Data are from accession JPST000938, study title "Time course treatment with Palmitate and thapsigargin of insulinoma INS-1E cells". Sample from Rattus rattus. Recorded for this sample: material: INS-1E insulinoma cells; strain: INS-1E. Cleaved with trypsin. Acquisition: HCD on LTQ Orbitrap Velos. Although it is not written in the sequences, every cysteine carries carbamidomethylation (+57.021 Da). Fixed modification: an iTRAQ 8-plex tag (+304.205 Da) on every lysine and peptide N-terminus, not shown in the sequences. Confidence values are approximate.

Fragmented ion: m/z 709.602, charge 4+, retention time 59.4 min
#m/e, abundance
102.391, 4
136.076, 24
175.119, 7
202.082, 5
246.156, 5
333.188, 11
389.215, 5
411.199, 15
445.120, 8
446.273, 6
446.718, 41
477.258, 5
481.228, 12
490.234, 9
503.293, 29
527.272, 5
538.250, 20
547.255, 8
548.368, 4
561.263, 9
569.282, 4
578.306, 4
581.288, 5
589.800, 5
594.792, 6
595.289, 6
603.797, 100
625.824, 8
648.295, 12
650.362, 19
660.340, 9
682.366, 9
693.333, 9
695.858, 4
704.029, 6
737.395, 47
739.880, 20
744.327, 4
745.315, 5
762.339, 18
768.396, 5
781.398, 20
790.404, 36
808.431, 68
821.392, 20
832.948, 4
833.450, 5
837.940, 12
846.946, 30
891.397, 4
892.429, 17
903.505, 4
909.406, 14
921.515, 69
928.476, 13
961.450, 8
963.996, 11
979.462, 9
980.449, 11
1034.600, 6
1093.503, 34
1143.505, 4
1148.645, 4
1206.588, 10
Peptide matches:
1. NTDRQW[+31.9898]LIDTLYAFNSGDVDR (fair)
Explained peaks: 175.119 [y1], 389.215 [y3], 561.263 [y5], 648.295 [y6], 762.339 [y7], 909.406 [y8], 980.449 [y9], 1143.505 [y10], 569.282 [b6 2+], 625.824 [b7 2+], 682.366 [b8 2+], 739.880 [b9 2+], 790.404 [b10 2+], 846.946 [b11 2+], 928.476 [b12 2+], 963.996 [b13 2+], 744.327 [y7-H2O], 745.315 [y7-NH3], 891.397 [y8-H2O], 781.398 [b10-H2O 2+], 837.940 [b11-H2O 2+], 136.076 [imm(Y)]